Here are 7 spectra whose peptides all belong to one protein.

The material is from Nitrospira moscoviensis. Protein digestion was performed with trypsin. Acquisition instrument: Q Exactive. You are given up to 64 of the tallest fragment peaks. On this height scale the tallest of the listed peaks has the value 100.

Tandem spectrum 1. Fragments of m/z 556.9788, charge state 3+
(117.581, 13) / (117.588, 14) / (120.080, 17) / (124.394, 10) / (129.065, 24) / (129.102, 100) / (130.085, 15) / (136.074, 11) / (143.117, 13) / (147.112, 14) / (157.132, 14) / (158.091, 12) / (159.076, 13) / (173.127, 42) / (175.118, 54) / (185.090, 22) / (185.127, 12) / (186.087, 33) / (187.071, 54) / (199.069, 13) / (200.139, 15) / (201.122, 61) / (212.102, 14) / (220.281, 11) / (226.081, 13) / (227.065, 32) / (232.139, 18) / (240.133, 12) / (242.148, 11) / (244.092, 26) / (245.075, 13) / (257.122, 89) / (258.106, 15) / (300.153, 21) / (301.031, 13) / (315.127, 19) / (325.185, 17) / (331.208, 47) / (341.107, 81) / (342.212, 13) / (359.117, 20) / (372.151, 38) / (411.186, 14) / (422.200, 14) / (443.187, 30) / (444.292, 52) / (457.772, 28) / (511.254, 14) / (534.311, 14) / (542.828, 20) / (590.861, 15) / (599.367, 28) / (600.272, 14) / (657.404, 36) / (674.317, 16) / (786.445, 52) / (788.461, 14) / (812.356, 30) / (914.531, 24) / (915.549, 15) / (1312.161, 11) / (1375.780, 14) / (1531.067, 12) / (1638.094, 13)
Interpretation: EDNLLGLKENVIVGR (very high, 99%)
Matched peaks:
m/z 341.107: b3-H2O+
m/z 175.118: y1+
m/z 444.292: y4+
m/z 786.445: y7+
m/z 331.208: y3+
m/z 657.404: y6+
m/z 227.065: b2-H2O+
m/z 457.772: y8++
m/z 599.367: y11++
m/z 914.531: y8+
m/z 542.828: y10++
m/z 359.117: b3+
m/z 232.139: y2+
m/z 590.861: y11-NH3++
m/z 534.311: y10-NH3++
m/z 245.075: b2+
m/z 158.091: y1-NH3+

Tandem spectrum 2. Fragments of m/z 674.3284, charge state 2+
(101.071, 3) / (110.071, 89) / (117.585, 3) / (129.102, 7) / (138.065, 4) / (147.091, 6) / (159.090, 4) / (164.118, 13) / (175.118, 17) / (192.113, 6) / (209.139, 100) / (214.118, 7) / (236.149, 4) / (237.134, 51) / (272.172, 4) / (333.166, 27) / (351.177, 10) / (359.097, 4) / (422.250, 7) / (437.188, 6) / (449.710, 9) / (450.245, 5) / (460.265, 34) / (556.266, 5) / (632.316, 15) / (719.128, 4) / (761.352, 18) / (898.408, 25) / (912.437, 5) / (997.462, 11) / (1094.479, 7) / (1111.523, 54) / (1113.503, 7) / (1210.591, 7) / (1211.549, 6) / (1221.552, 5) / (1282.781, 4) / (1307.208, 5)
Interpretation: HVNVHEGDWVR (very high, 99%)
Matched peaks:
m/z 209.139: a2+
m/z 110.071: H immonium
m/z 1111.523: y9+
m/z 237.134: b2+
m/z 460.265: y3+
m/z 333.166: b3-H2O+
m/z 898.408: y7+
m/z 761.352: y6+
m/z 175.118: y1+
m/z 632.316: y5+
m/z 351.177: b3+
m/z 449.710: y7++
m/z 1210.591: y10+
m/z 214.118: internal VN
m/z 422.250: a4+
m/z 450.245: b4+
m/z 556.266: y9++
m/z 159.090: W immonium

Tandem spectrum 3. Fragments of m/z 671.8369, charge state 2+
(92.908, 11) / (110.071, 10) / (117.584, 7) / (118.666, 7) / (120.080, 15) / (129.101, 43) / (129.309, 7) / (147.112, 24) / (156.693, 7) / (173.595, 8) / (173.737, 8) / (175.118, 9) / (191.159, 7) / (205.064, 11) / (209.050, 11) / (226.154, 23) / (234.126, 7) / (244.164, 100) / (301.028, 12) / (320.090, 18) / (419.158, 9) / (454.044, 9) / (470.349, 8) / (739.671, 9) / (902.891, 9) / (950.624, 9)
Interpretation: M[Oxidation]GDVKEYFIPK (very high, 99%)
Matched peaks:
m/z 244.164: y2+
m/z 129.101: y1-H2O+
m/z 147.112: y1+
m/z 226.154: y2-H2O+
m/z 320.090: b3+
m/z 120.080: F immonium
m/z 205.064: b2+
m/z 419.158: b4+

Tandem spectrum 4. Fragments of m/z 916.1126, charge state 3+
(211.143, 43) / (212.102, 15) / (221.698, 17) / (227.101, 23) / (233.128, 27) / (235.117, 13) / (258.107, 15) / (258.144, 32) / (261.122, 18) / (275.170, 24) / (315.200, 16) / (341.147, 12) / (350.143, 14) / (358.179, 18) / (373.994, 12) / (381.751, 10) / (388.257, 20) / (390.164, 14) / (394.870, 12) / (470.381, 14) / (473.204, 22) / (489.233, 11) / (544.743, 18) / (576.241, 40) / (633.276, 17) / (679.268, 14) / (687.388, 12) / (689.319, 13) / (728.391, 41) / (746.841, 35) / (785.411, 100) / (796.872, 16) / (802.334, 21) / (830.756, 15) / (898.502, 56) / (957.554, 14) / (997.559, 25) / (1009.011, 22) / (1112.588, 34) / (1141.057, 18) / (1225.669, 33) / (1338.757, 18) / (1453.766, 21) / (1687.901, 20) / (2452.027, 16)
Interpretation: AGEPLM[Oxidation]DGSANPHDILDVLGPNELQK (very high, 99%)
Matched peaks:
m/z 785.411: y7+
m/z 898.502: y8+
m/z 211.143: internal PL
m/z 728.391: y6+
m/z 1112.588: y10+
m/z 1225.669: y11+
m/z 258.144: y2-NH3+
m/z 997.559: y9+
m/z 275.170: y2+
m/z 227.101: internal EP
m/z 1009.011: y19++
m/z 473.204: internal PLM[Oxidation]D
m/z 1453.766: y13+
m/z 1687.901: y15+
m/z 388.257: y3+
m/z 1338.757: y12+
m/z 358.179: internal PLM[Oxidation]
m/z 258.107: b3+
m/z 212.102: internal NP
m/z 350.143: internal PHD
m/z 235.117: internal PH

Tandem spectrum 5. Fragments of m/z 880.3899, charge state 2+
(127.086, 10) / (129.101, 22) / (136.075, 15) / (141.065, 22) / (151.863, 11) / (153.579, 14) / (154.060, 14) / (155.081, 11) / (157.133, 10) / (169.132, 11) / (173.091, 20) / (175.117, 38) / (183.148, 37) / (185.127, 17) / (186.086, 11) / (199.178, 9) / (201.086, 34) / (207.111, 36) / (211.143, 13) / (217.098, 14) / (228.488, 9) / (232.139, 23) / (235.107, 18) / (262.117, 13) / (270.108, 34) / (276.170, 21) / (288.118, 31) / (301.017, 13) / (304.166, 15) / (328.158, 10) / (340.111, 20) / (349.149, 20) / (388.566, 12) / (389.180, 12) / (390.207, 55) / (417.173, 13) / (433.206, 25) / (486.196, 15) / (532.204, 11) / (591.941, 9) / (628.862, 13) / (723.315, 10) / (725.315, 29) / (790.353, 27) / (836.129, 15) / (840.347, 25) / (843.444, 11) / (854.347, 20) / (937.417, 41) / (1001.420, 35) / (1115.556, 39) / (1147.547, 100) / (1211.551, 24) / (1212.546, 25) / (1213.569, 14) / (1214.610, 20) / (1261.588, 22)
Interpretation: AESFNPIFMM[Oxidation]ADSGAR (high, 90%) / AESFNPIFM[Oxidation]MADSGAR (very low, 5%)
Matched peaks under the best match:
m/z 1147.547: y11-CH4SO+
m/z 390.207: y4+
m/z 937.417: y9-CH4SO+
m/z 175.117: y1+
m/z 1001.420: y9+
m/z 201.086: b2+
m/z 270.108: b3-H2O+
m/z 288.118: b3+
m/z 790.353: y8-CH4SO+
m/z 1212.546: y11+ isotope
m/z 1211.551: y11+
m/z 1261.588: y12-CH4SO+
m/z 349.149: internal SFN
m/z 173.091: a2+
m/z 854.347: y8+
m/z 417.173: b4-H2O+
m/z 532.204: b5-NH3+
m/z 723.315: y7+

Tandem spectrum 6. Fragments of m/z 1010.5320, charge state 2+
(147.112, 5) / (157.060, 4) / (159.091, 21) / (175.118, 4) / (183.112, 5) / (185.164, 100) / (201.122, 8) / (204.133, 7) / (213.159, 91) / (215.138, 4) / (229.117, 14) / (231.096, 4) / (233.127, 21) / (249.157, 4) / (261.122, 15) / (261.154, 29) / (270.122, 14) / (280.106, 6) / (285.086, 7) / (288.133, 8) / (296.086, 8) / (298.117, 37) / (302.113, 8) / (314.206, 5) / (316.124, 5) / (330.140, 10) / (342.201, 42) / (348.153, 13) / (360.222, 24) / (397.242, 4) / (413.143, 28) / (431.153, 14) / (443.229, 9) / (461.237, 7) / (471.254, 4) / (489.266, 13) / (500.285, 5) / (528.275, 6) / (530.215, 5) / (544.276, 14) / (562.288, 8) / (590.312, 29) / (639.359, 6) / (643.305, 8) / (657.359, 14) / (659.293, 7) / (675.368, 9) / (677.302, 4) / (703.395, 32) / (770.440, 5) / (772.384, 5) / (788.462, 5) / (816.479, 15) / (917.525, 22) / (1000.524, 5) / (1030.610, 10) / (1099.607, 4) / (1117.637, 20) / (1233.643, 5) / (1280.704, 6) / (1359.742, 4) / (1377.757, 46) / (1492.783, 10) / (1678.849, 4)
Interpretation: LVEWDPYSLTILTEVGGK (very high, 99%)
Matched peaks:
m/z 185.164: a2+
m/z 213.159: b2+
m/z 1377.757: y13+
m/z 342.201: b3+
m/z 703.395: y7+
m/z 261.154: y3+
m/z 590.312: y6+
m/z 413.143: internal EWD-H2O
m/z 360.222: y4+
m/z 917.525: y9+
m/z 233.127: internal PY-CO
m/z 159.091: W immonium
m/z 1117.637: y11+
m/z 816.479: y8+
m/z 261.122: internal PY
m/z 229.117: internal VE
m/z 431.153: internal EWD
m/z 348.153: internal PYS
m/z 489.266: y5+
m/z 1492.783: y14+
m/z 1030.610: y10+
m/z 675.368: internal PYSLTI
m/z 562.288: internal PYSLT
m/z 302.113: internal WD
m/z 201.122: internal SL
m/z 643.305: b5+
m/z 204.133: y2+
m/z 461.237: internal PYSL
m/z 1280.704: y12+
m/z 528.275: b4+
m/z 183.112: internal SL-H2O
m/z 500.285: a4+
m/z 147.112: y1+
m/z 314.206: a3+
m/z 471.254: y5-H2O+
m/z 1359.742: y13-H2O+
m/z 215.138: internal LT
m/z 1678.849: y15+
m/z 231.096: internal TE

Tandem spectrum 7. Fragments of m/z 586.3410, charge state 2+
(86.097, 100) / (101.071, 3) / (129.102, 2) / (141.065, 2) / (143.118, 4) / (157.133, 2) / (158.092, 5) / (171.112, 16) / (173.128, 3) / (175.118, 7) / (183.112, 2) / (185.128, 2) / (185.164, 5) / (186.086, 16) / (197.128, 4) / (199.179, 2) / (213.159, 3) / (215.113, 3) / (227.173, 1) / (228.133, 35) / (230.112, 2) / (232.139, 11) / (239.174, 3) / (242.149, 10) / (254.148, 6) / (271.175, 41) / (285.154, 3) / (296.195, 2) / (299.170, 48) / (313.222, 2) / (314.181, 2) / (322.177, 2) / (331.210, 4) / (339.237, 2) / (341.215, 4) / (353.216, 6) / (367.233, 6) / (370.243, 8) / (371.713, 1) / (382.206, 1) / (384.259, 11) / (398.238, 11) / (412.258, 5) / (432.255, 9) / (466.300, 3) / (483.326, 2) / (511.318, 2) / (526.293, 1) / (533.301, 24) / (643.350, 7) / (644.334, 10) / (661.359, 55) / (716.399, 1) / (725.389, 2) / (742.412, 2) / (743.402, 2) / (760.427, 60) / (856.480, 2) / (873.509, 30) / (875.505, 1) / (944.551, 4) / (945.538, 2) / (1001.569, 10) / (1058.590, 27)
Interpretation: IGGALVQTTVGR (very high, 99%)
Matched peaks:
m/z 86.097: L/I immonium
m/z 760.427: y7+
m/z 661.359: y6+
m/z 299.170: b4+
m/z 271.175: a4+
m/z 228.133: b3+
m/z 873.509: y8+
m/z 1058.590: y11+
m/z 533.301: y5+
m/z 186.086: internal GGA
m/z 171.112: b2+
m/z 232.139: y2+
m/z 1001.569: y10+
m/z 644.334: y6-NH3+
m/z 242.149: internal GAL
m/z 432.255: y4+
m/z 175.118: y1+
m/z 643.350: y6-H2O+
m/z 185.164: internal LV-CO
m/z 158.092: y1-NH3+
m/z 341.215: internal LVQ
m/z 331.210: y3+
m/z 944.551: y9+
m/z 143.118: a2+
m/z 215.113: y2-NH3+
m/z 213.159: internal LV
m/z 101.071: Q immonium
m/z 322.177: y6-H2O++
m/z 314.181: y3-NH3+
m/z 742.412: y7-H2O+
m/z 185.128: internal AL
m/z 230.112: internal QT
m/z 743.402: y7-NH3+
m/z 157.133: internal AL-CO
m/z 483.326: a6+
m/z 856.480: y8-NH3+
m/z 511.318: b6+
m/z 371.713: y7-H2O++

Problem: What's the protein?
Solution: DNA-directed RNA polymerase subunit beta' (rpoC, A0A0K2G9J9).

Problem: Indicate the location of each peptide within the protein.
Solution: IGGALVQTTVGR (553-564), AESFNPIFMMADSGAR (698-713), LVEWDPYSLTILTEVGGK (1011-1028), MGDVKEYFIPK (1171-1181), HVNVHEGDWVR (1184-1194), AGEPLMDGSANPHDILDVLGPNELQK (1195-1220), EDNLLGLKENVIVGR (1330-1344).

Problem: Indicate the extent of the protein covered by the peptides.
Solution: A total of 109 of 1395 residues (8%).